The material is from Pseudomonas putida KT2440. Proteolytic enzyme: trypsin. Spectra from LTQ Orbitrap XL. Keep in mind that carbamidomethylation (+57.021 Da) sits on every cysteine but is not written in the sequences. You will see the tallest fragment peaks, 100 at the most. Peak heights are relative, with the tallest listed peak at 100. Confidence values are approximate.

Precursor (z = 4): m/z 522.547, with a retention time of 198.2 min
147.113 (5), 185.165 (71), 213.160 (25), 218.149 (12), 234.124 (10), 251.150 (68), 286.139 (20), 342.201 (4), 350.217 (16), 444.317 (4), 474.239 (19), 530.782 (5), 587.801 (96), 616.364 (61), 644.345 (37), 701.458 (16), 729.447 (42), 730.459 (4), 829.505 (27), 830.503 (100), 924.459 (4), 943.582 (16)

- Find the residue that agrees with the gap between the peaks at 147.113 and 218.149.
  Subtraction gives 71.036, which matches the residue mass of alanine (A) (71.037).

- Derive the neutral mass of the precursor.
  2086.159 Da; that is (m/z − 1.00728) times 4.

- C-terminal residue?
  K, lysine.

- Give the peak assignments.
  y1+ 147.113; y2+ 218.149; y4+ 444.317; y6+ 616.364; y7+ 729.447; b2+ 251.150; b3+ 350.217; b8++ 474.239; b9++ 530.782; b10++ 587.801; b11++ 644.345; int. LGD 286.139; int. DLL 342.201

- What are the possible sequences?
  1. LHVEAPYHLNLALGDLLAK | very strong

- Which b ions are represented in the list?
  b2, b3, b8, b9, b10 and b11.

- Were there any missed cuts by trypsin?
  Zero missed sites.

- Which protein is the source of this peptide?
  Dihydromonapterin reductase (folM, Q88E36), residues 111 to 129.